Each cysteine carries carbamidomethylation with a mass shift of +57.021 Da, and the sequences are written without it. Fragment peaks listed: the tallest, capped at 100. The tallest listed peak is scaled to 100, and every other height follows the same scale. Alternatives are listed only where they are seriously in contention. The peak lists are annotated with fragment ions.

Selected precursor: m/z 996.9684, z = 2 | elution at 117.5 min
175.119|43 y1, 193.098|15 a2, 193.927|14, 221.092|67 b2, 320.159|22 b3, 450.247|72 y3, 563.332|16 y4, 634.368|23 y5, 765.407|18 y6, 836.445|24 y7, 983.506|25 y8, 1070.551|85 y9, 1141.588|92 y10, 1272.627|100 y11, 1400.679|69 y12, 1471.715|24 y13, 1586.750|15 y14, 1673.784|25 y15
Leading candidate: GYVSDAQMASFAMAIFQR
Estimated confidence: confident
Not ruled out: -
Modified residues: none
Chemical formula: C88H133N23O26S2
Calculated mass: 1991.9234 Da
Precursor mass error: -0.6 ppm
Backbone bonds with an ion: 15 of 17

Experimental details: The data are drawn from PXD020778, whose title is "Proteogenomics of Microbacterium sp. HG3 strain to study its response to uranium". The sample was prepared from Microbacterium sp. Experimental condition: strain: HG3. Protease: trypsin. Run on Q Exactive HF.